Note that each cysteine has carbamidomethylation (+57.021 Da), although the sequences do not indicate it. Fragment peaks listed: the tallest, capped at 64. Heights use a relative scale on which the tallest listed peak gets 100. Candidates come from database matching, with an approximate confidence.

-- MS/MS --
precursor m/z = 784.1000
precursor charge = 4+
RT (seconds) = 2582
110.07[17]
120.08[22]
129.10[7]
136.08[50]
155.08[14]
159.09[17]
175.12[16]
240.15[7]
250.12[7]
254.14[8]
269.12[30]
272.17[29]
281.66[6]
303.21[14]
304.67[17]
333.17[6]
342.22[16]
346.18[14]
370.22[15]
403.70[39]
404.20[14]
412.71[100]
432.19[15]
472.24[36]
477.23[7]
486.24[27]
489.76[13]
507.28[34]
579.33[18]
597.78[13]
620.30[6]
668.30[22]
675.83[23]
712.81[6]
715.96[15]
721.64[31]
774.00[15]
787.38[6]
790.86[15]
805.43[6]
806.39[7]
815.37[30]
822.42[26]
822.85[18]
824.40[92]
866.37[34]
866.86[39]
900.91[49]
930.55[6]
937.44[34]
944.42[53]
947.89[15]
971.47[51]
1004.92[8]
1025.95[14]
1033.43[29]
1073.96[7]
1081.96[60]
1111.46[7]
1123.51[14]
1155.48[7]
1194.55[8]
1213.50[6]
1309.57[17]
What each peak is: [(412.71, "b_7^2"), (824.40, "b_7"), (1081.96, "y_18^2"), (971.47, "b_8"), (136.08, "imm(Y)"), (403.70, "b_7-H2O^2"), (937.44, "y_7"), (866.37, "y_14^2"), (507.28, "b_4"), (721.64, "y_18^3"), (269.12, "internal-PGN"), (1033.43, "y_17^2"), (486.24, "b_8^2"), (822.42, "y_6"), (120.08, "imm(F)"), (579.33, "y_4"), (822.85, "y_13^2"), (304.67, "b_5^2"), (1309.57, "y_10"), (110.07, "imm(H)"), (159.09, "imm(W)"), (342.22, "a_3"), (370.22, "b_3"), (947.89, "y_15^2"), (432.19, "internal-PGNY"), (346.18, "b_6-H2O^2"), (1123.51, "y_8"), (155.08, "internal-PG"), (404.20, "b_7-NH3^2"), (597.78, "y_9^2"), (1004.92, "y_16^2"), (1194.55, "y_9"), (254.14, "b_4^2"), (1155.48, "y_19^2"), (477.23, "b_8-H2O^2"), (806.39, "b_7-H2O"), (129.10, "y_1-H2O"), (712.81, "y_11^2"), (620.30, "b_11^2")]
Peptide candidates:
* RNVHTTDFPGNYSGYDDAWDQDRFEK	0.99
PTMs: none
Molecular formula: C137H189N39O47
Calculated monoisotopic mass: 3132.3598 Da
Mass error: +3.5 ppm
Share of listed intensity explained: 68%
Bonds covered: 17 of 25
Source protein: DNA-directed RNA polymerases I and III subunit RPAC1 (POLR1C, O15160)
Protein's organism: Homo sapiens
Order taken from the database: R1-V3, T6-D7, G14-Y15, Q21-D22, R23-K26

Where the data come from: The sample was taken from Homo sapiens. For these spectra the fragmentation method was HCD.